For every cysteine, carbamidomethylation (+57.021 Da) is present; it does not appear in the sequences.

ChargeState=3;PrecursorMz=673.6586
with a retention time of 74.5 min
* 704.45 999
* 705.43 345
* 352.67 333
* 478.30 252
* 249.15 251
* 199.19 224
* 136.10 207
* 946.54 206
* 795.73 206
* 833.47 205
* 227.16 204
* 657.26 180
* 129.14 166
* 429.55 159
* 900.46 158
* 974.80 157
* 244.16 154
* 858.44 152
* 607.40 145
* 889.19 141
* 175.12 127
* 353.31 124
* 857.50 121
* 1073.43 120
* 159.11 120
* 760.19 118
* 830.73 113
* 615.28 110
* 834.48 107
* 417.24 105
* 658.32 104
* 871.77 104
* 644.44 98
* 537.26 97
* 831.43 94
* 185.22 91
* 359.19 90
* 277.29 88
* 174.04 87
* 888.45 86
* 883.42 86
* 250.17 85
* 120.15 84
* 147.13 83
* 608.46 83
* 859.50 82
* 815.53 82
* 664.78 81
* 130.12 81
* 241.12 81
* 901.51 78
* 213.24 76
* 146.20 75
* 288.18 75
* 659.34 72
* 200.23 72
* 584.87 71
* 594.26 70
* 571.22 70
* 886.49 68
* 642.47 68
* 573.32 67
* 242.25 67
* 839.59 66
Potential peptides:
- AGDDAARPEW(+3.99)LEPEFGVR	90%
Formula: C88H131N25O30
Theoretical neutral mass: 2017.9494 Da
Explained intensity: 51%
Bond coverage: 14 of 17
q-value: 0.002
Measured neutral mass: 2017.954 Da
Residues the ladder does not order: P8-E9, F15-V17
Identified fragments:
704.45,y_6
705.43,y_6 isotope
352.67,y_6++
478.30,y_4
946.54,y_8
795.73,y_13++
833.47,y_7
657.26,b_7
129.14,b_2
974.80,y_17++
244.16,b_3
607.40,y_5
175.12,y_1
1073.43,b_10
760.19,y_12++
834.48,y_7 isotope
417.24,y_7++
537.26,b_10++
359.19,b_4
888.45,y_15++
883.42,b_9
120.15,Imm-F
584.87,b_11-H2O++
594.26,b_11++

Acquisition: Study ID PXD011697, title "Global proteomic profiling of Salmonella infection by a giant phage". Species: Salmonella phage SPN3US. The sample: material: cells; medium: M9CA medium with glucose. The peptides result from digestion with trypsin. The spectra were recorded on Orbitrap Fusion Lumos. MS2 resolution: low (0.5 m/z tolerance).